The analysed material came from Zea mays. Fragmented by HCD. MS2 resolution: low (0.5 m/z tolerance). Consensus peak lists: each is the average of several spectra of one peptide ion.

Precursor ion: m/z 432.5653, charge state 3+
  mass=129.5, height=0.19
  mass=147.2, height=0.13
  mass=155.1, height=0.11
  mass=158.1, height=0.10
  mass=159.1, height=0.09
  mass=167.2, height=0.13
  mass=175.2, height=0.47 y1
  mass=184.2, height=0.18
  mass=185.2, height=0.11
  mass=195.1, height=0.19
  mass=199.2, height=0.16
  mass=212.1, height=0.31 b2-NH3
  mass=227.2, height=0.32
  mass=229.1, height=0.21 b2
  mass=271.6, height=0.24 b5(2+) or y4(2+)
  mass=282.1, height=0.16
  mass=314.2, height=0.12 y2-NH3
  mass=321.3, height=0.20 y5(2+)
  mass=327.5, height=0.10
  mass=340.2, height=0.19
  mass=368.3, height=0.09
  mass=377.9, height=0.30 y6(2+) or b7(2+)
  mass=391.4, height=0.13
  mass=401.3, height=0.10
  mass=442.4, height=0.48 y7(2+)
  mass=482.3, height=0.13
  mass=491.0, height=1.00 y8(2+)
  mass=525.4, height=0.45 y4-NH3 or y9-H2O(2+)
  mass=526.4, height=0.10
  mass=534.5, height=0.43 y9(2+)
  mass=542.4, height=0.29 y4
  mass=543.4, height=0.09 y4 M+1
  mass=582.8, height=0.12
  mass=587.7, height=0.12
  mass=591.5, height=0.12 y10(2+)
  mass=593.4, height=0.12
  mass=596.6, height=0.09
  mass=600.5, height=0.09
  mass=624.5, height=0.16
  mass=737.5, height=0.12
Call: NNSPEIVPNRR
Estimated confidence: 99%
Modifications: none
Molecular formula: C53H90N20O18
Matched intensity: 57%
Bond coverage: 7 of 10
Residues the ladder does not order: E5-I6, P8-R10